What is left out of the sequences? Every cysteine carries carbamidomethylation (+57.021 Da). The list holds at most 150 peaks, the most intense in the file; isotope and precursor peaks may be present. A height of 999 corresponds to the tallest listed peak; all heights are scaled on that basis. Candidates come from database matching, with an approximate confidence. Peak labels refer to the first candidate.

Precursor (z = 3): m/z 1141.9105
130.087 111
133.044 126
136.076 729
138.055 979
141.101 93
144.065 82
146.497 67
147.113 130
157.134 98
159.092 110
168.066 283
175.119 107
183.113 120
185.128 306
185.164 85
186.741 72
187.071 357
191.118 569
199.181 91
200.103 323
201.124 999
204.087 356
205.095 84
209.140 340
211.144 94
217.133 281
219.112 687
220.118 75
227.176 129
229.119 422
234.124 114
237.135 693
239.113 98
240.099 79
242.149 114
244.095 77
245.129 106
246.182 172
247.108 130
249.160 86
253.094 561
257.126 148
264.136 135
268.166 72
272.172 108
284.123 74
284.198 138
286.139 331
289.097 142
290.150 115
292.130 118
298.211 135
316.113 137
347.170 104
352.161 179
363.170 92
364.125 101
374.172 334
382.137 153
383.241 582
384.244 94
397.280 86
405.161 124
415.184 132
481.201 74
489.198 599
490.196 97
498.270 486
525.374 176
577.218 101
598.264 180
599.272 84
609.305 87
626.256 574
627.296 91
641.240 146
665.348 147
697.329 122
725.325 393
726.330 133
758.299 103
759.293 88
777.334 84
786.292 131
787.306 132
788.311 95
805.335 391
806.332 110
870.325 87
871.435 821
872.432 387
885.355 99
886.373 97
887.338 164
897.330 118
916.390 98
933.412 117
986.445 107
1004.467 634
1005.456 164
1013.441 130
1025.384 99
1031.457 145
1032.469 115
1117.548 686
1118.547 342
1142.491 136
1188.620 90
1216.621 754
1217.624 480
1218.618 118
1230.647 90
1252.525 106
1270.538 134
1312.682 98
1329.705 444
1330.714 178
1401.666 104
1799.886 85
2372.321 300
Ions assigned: y1 at 147.113 | y2 at 246.182 | y3 at 383.241 | y4 at 498.270 | y7 at 871.435 | y8 at 1031.457 | b2 at 229.119 | b3 at 286.139 | b4 at 415.184 | b7 at 805.335 | b9 at 1004.467 | b10 at 1117.548 | b11 at 1216.621 | b12 at 1329.705 | b12^2 at 665.348 | y1-NH3 at 130.087 | y5-H2O at 609.305 | y8-H2O at 1013.441 | y10-NH3 at 1270.538 | b6-NH3 at 641.240 | b9-H2O at 986.445 | b12-NH3 at 1312.682 | a2 at 201.124 | a11 at 1188.620 | internal-ALV at 284.198 | internal-AFA at 290.150 | internal-LIA at 298.211 | internal-GEE at 316.113 | internal-FAQ at 347.170 | internal-DHV at 352.161 | internal-AQY at 363.170 | internal-EDH-H2O at 364.125 | internal-PFE at 374.172 | internal-EDH at 382.137 | internal-ALVL at 397.280 | internal-CPF at 405.161 | internal-EDHV at 481.201 | internal-PFED at 489.198 | internal-PFEDH at 626.256 | internal-PFEDHV at 725.325 | imm. C(cam) at 133.044 | imm. Y at 136.076 | y3 M+1 at 384.244 | internal-PFEDHV M+1 at 726.330 | b7 M+1 at 806.332 | y7 M+1 at 872.432 | y8 M+1 at 1032.469 | b10 M+1 at 1118.547 | b11 M+1 at 1217.624 | b11 M+2 at 1218.618 | b12 M+1 at 1330.714
Likeliest peptide: DLGEENFKALVLIAFAQYLQQCPFEDHVK via the M+1 peak
ID confidence: probable
Alternative assignments: none close
Modified residues: only the fixed ones; Monoisotopic mass: 3421.7017 Da; Intensity explained: 54%; Protein match: Albumin (ALB, P02768); Residues: 37-65; Measured neutral mass: 3422.710 Da (M+1 peak); Order taken from the database: D1-L2, E5-F7, K8-A9, I13-Q21, P23-E25

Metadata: Derived from Homo sapiens. Aqueous humor proteins digested for shotgun proteomics; label-free LC-MS/MS on a Q Exactive; MaxQuant search and label-free quantitation. Conditions of this sample: material: aqueous humor; method: label-free shotgun LC-MS/MS, Q Exactive. Proteins were cut into peptides with trypsin. Fragment ions were generated by HCD.